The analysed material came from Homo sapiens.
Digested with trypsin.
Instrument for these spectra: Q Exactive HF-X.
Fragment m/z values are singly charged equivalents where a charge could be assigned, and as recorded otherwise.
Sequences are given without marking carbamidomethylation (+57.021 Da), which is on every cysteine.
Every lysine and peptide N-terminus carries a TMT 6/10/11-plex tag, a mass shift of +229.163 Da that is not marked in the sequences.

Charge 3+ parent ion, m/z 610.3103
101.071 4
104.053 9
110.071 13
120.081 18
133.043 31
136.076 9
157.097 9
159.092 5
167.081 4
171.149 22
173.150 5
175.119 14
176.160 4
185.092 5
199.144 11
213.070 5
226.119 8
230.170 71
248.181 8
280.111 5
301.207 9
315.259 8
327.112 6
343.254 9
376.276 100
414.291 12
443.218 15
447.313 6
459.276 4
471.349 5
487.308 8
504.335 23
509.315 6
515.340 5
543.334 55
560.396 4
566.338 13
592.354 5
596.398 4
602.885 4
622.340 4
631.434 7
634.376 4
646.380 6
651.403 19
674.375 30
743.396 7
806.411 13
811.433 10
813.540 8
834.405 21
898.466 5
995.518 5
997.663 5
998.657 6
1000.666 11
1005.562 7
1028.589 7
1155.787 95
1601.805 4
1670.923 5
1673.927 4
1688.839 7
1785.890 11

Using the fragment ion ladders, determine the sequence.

Precursor m/z = 610.3103, charge = 3+, neutral mass = 1827.909 Da.

The y ions, taken from the C-terminus, build up from water plus a proton (19.018):
y1 376.276: +357.258 = K(+229.16)
y2 504.335: +128.059 = Q
y3 651.403: +147.068 = F
y4 811.433: +160.030 = C(+57.02)
y5 898.466: +87.033 = S
y6 995.518: +97.052 = P
How far from the last y ion to MH+? 833.40 = an open gap

The b ions, taken from the N-terminus, build up from a proton (1.007):
b1 301.207: +300.200 = A with the terminal +229.16
b2 414.291: +113.084 = L/I
b3 543.334: +129.043 = E
b4 674.375: +131.041 = M
b5 834.405: +160.030 = C(+57.02)

The peptide that matches is ALEMCPSCFQK, with a calculated mass of 1827.909 Da. The mass differences alone cannot distinguish L from I.

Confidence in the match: 0.99
Ions assigned: 376.28 = y1 | 504.34 = y2 | 651.40 = y3 | 811.43 = y4 | 898.47 = y5 | 995.52 = y6 | 301.21 = b1 | 414.29 = b2 | 543.33 = b3 | 674.38 = b4 | 834.41 = b5 | 487.31 = y2-NH3 | 634.38 = y3-NH3 | 515.34 = a3 | 646.38 = a4 | 806.41 = a5 | 101.07 = Q immonium | 104.05 = M immonium | 120.08 = F immonium | 133.04 = C(cam) immonium | 230.17 = whole tag